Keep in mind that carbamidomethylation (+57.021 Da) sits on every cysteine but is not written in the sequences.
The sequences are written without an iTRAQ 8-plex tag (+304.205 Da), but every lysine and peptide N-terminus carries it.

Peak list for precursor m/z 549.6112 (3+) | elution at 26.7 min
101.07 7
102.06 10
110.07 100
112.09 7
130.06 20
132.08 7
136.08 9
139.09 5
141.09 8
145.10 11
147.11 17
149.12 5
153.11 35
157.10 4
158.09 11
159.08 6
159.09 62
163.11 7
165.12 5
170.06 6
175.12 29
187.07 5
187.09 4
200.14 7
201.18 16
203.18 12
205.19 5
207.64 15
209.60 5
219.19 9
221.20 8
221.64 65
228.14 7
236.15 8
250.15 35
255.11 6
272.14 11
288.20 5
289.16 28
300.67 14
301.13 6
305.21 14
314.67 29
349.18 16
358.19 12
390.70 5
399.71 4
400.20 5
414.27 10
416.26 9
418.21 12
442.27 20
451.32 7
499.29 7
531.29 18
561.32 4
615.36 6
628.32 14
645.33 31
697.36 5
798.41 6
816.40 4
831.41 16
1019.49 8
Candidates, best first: {"HGESTWNLENR": 0.99}
Modifications: only the fixed ones
Formula: C63[13C]7H107N22[15N]O23
Calculated mass: 1645.8115 Da
Explained intensity: 67%
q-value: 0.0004
Residues whose order the peaks leave open: none
Marked peaks: 175.12 is y1+; 289.16 is y2+; 418.21 is y3+; 531.29 is y4+; 645.33 is y5+; 831.41 is y6+; 1019.49 is y8+; 442.27 is b1+; 221.64 is b1++; 499.29 is b2+; 250.15 is b2++; 314.67 is b3++; 358.19 is b4++; 816.40 is b5+; 158.09 is y1-NH3+; 272.14 is y2-NH3+; 628.32 is y5-NH3+; 697.36 is b4-H2O+; 349.18 is b4-H2O++; 798.41 is b5-H2O+; 399.71 is b5-H2O++; 414.27 is a1+; 159.08 is int GE-CO; 187.07 is int GE; 228.14 is int NL; 301.13 is int WN; 102.06 is E immonium; 110.07 is H immonium; 112.09 is R-NH3 immonium; 159.09 is W immonium; 305.21 is whole tag

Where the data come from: The origin of the sample is Capra hircus. Experimental condition: strain: Anhui white goat; material: ovary; itraq mix: prepubertal and pubertal ovaries. Peptides were produced with trypsin as the protease. The experiment used Q Exactive HF as its mass spectrometer.